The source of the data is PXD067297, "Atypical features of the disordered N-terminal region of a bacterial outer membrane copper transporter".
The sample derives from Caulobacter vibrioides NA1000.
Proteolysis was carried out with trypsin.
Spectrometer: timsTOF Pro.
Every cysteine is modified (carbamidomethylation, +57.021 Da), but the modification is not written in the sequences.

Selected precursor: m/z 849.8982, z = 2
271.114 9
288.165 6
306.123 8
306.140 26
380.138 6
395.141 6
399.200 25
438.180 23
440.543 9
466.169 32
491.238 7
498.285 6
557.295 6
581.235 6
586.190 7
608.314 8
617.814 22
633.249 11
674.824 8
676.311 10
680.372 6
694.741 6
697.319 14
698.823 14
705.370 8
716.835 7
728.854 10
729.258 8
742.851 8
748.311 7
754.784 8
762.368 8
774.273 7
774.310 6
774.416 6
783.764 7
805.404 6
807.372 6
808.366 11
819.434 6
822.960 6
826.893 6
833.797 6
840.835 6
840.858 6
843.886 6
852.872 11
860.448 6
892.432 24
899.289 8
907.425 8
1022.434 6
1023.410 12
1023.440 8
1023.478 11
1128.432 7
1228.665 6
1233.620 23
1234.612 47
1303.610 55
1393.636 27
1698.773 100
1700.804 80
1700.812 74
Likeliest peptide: YAACPIMSADTETLR
Match confidence: medium
Measured neutral mass: 1697.782 Da
Marked peaks: b3 306.140; a4 438.180; b4 466.169; y11-H2O++ 608.314; b6 676.311; y12++ 697.319; y7 805.404; y8 892.432; y9 1023.478; y11 1233.620; y12 1393.636; prec 1698.773